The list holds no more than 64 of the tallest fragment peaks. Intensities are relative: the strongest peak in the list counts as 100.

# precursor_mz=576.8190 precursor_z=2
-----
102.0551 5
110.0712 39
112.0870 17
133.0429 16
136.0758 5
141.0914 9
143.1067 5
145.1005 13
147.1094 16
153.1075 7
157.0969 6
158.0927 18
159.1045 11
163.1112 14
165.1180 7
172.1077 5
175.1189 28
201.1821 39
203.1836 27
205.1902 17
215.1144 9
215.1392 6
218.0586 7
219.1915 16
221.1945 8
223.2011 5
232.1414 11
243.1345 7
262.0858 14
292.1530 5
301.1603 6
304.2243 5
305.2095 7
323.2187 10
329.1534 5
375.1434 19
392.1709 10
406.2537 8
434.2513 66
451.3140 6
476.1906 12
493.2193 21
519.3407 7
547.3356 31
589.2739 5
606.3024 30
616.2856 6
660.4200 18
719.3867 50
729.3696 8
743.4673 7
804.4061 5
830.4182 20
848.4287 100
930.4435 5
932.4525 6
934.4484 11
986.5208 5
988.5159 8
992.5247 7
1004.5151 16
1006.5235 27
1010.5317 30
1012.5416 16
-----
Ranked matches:
1. [iTRAQ8plex]-EILTC[Carbamidomethyl]GR	99%
Modified residues: an iTRAQ 8-plex tag on the N-terminus and carbamidomethylation on C5 | Elemental formula: C41[13C]7H85N14[15N]O15S | Calculated mass: 1151.6275 Da | Error: -3.6 ppm | Intensity explained: 39% | Neutral mass: 1151.623 Da
Peaks accounted for: y1 at 175.1189, y2 at 232.1414, y3 at 392.1709, y4 at 493.2193, y5 at 606.3024, y6 at 719.3867, b1 at 434.2513, b2 at 547.3356, b3 at 660.4200, y1-NH3 at 158.0927, y2-NH3 at 215.1144, y3-NH3 at 375.1434, y4-NH3 at 476.1906, y5-NH3 at 589.2739, b4-H2O at 743.4673, a2 at 519.3407, imm E at 102.0551, imm R-NH3 at 112.0870, imm C(cam) at 133.0429

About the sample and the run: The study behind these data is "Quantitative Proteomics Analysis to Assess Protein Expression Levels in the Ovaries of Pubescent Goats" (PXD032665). organism=Capra hircus. Sample details: strain: Anhui white goat; material: ovary; itraq mix: prepubertal and pubertal ovaries. The peptides come from proteins digested with trypsin. Acquisition instrument: Q Exactive HF.